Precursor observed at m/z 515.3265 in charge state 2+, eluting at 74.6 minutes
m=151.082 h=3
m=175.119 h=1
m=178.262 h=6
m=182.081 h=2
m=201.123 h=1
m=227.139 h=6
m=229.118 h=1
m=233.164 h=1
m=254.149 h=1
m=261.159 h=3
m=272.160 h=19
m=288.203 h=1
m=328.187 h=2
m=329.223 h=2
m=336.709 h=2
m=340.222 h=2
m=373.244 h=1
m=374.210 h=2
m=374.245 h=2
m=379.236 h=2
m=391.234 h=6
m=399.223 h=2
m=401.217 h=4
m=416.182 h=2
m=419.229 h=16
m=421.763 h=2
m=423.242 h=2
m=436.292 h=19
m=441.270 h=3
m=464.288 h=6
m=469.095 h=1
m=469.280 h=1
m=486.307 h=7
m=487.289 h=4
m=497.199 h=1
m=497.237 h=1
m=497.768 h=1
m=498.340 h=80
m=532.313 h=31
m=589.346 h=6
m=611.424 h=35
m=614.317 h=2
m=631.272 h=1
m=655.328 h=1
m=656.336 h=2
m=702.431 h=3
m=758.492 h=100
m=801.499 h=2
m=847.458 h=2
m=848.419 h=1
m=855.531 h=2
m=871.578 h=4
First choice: TGIFLPILR
Reliability: firm
Close rivals: none
Modifications: none
Formula: C50H84N12O11
Calculated monoisotopic mass: 1028.6383 Da
Matched intensity: 79%
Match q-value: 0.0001
Protein: DNA replication licensing factor MCM7 (MCM7, P33993)
Position in protein: 274-282
Observed mass: 1028.638 Da
Assignments:
m/z 175.119: y1
m/z 233.164: internal-IF-CO
m/z 254.149: b3-H2O
m/z 261.159: internal-IF
m/z 272.160: b3
m/z 288.203: y2
m/z 374.245: internal-IFL
m/z 391.234: a4
m/z 401.217: b4-H2O
m/z 419.229: b4
m/z 436.292: y7 2+
m/z 498.340: y4
m/z 532.313: b5
m/z 611.424: y5
m/z 758.492: y6
m/z 855.531: b8
m/z 871.578: y7

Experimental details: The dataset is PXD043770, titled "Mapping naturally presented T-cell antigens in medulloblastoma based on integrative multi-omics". The biological material was derived from Homo sapiens. Sample details: material: brain tumor tissue; clinical group: medulloblastoma; extract: HLA class I immunoprecipitation (W6/32). Was there a digestion step? No, the peptides were measured without protease treatment. Instrument: Orbitrap Fusion Lumos, CID.